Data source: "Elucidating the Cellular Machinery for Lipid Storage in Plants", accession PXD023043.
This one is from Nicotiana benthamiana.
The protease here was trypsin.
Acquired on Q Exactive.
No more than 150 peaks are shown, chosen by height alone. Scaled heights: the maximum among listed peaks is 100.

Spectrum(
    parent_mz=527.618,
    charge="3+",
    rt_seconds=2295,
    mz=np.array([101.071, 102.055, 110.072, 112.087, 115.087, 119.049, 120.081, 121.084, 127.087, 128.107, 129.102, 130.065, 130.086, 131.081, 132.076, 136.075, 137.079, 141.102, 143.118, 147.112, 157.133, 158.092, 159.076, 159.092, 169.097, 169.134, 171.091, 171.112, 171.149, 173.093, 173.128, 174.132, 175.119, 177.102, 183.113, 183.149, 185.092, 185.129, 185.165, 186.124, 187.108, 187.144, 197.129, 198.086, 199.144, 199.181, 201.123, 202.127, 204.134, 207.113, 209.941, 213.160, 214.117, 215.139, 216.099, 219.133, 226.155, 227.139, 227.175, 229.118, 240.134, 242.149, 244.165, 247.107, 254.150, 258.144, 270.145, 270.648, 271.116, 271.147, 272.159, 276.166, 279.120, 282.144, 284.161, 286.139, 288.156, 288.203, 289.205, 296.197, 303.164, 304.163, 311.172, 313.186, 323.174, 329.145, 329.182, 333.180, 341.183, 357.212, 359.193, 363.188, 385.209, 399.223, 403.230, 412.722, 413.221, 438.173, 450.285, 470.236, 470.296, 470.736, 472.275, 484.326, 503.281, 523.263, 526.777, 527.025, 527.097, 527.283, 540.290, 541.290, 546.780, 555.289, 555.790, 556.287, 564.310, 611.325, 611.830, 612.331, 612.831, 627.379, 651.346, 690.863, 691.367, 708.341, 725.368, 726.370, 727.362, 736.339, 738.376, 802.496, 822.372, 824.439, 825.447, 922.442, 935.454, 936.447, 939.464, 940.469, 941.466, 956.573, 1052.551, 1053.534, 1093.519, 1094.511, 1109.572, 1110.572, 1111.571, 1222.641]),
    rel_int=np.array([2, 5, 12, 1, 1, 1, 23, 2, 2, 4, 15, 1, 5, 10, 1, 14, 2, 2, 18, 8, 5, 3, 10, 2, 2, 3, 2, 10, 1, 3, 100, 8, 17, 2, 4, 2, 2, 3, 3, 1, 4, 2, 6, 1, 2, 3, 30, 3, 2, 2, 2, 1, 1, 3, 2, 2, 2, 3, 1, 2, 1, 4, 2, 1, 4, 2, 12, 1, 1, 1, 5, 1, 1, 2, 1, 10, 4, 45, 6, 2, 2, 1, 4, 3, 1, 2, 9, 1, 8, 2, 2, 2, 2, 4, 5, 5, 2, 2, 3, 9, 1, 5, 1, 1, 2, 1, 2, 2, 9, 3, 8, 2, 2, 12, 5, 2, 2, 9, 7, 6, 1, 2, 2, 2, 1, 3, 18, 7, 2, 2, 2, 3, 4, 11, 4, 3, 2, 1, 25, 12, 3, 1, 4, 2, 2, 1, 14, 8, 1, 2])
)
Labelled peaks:
y1 +R 175.119
y2 +I 288.203
y3 +D 403.230
y4 +H 540.290
y5 +A 611.325
y6 +N 725.368
y6++ 363.188
y7 +V 824.439
y7++ 412.722
y8 +D 939.464
y8++ 470.236
y9 +I 1052.551
y10 +G 1109.572
y10++ 555.289
y13++ +SAL 690.863
b2 +SL 201.123
b3 +S 288.156
b4 +A 359.193
b5 +L 472.275
y1-NH3 158.092
y4-NH3 523.263
y6-NH3 708.341
y8-NH3 922.442
y10-NH3++ 546.780
b2-H2O 183.113
b3-H2O 270.145
b4-H2O 341.183
a2 173.128
internal SA-CO 131.081
internal LG-CO 143.118
internal AL-CO 157.133
internal SA 159.076
internal LG 171.112
internal AL 185.129
internal VN-CO 186.124
internal VN 214.117
internal ID 229.118
internal ALG 242.149
internal LSA-H2O 254.150
internal LSA 272.159
internal GID 286.139
internal DVN 329.145
internal SALG 329.182
internal GIDV 385.209
internal LGID 399.223
internal NAHD 438.173
H immonium 110.072
R-NH3 immonium 112.087
a2 M+1 174.132
b2 M+1 202.127
b3-H2O M+1 271.147
y2 M+1 289.205
y7++ M+1 413.221
y8++ M+1 470.736
y4 M+1 541.290
y10++ M+1 555.790
y10++ M+2 556.287
y5 M+1 612.331
y13++ M+1 691.367
y6 M+1 726.370
y7 M+1 825.447
y8 M+1 940.469
y8 M+2 941.466
y10 M+1 1110.572
y10 M+2 1111.571
Plausible peptides:
1. SLSALGIDVNAHDIR (very high)
Modifications: none; Theoretical neutral mass: 1579.8318 Da; Share of listed intensity explained: 70%; Backbone bonds with an ion: 13 of 14; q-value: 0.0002; Neutral mass: 1579.832 Da; Stretches of unproven order: S1-L2